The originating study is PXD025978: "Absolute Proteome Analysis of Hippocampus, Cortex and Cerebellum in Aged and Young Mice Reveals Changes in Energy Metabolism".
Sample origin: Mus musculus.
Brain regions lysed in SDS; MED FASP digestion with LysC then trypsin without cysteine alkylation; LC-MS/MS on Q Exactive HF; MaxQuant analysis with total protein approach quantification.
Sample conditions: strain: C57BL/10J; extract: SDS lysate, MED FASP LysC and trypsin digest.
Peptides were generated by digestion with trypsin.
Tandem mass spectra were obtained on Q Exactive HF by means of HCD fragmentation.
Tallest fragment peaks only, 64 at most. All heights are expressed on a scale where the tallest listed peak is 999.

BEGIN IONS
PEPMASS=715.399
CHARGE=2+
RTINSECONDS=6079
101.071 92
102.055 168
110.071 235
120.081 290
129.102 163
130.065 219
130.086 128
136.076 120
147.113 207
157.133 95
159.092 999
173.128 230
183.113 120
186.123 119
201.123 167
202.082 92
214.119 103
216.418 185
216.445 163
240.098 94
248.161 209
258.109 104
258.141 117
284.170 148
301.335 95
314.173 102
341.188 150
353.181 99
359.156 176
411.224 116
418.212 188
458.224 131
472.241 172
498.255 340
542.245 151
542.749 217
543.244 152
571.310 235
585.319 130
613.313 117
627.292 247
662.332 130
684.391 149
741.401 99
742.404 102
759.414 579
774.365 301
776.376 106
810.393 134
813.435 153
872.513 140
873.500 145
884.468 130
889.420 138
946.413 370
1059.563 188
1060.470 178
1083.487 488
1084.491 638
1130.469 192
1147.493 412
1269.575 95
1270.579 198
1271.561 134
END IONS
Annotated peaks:
| m/z | ion |
|---|---|
| 147.113 | y1 |
| 418.212 | y4 |
| 662.332 | y6 |
| 776.376 | y7 |
| 1059.563 | y10 |
| 258.141 | b3 |
| 129.102 | y1-H2O |
| 130.086 | y1-NH3 |
| 120.081 | imm F |
ID: IGSIGIINPFPACK
Probability: 85%
Alternatives: anything else [15%]
PTMs: none; Calculated mass: 1428.7799 Da; Cleavages seen: 6 of 13; Organism: Mus musculus
Another precursor seems to contribute: VTEQLIEAISNGDFESYTK, charge 3, m/z 715.35; its peaks: b2 201.123, y2 248.161, y3 411.224, b4 458.224, y4 498.255, b5 571.310, b6 684.391, y6 774.365, b7 813.435, b8 884.468, y8 946.413, y10 1147.493